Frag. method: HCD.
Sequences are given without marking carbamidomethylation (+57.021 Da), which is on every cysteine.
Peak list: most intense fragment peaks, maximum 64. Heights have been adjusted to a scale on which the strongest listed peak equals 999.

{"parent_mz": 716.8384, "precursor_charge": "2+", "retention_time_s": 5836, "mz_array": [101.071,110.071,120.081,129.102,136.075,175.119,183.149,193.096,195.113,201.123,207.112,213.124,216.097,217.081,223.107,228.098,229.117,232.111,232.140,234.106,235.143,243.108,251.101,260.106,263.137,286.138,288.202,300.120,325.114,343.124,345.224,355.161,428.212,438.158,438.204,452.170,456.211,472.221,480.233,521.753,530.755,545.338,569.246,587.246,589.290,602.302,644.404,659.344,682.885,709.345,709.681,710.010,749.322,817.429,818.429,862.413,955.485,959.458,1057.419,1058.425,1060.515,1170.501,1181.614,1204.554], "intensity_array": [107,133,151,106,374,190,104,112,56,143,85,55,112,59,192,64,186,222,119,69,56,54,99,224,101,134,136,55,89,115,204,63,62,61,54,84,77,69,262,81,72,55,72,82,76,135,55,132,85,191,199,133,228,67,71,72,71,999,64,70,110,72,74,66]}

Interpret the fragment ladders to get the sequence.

Neutral mass 1431.662 Da (precursor m/z 716.8384, 2+).

y series, C-terminal residue first, counted from water plus a proton (19.018):
y1 175.119: +156.101 = R
y2 232.140: +57.021 = G
y3 345.224: +113.084 = L/I
y5 589.290: +244.066 = maybe D + E; order not shown
y6 749.322: +160.032 = C(+57.02)
y7 862.413: +113.091 = L/I
y8 959.458: +97.045 = P
y9 1060.515: +101.057 = T
y11 1204.554: +144.039 = maybe G + S; order not shown
The whole peptide (MH+) lies 228.12 above the last y ion, matching maybe D + L/I, or E + V; order not shown

The b series goes from the N-terminus, and its starting value is a proton (1.007):
b2 229.117: +228.110 = maybe D + L/I, or E + V, or M + P; order not shown
b3 286.138: +57.021 = G

From b 286.138, y 1060.515 and the neutral mass: 87.02 = S

Reading, N- to C-terminus: [228.110]GSTPLC[244.066]LGR (unresolved stretches are given as masses). L = Leu or Ile.

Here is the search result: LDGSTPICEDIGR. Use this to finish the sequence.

LD weighs 228.111, for the gap of 228.110.
ED weighs 244.070, for the gap of 244.066.
The whole peptide comes to 1431.666 Da, against 1431.662 measured.

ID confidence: secure
Peak labels: 175.119 y1, 201.123 a2, 229.117 b2, 232.140 y2, 286.138 b3, 345.224 y3, 355.161 b4-H2O, 456.211 b5-H2O, 472.221 int TPIC, 480.233 y8++, 521.753 y9-H2O++, 530.755 y9++, 589.290 y5, 749.322 y6, 862.413 y7, 959.458 y8, 1060.515 y9, 1204.554 y11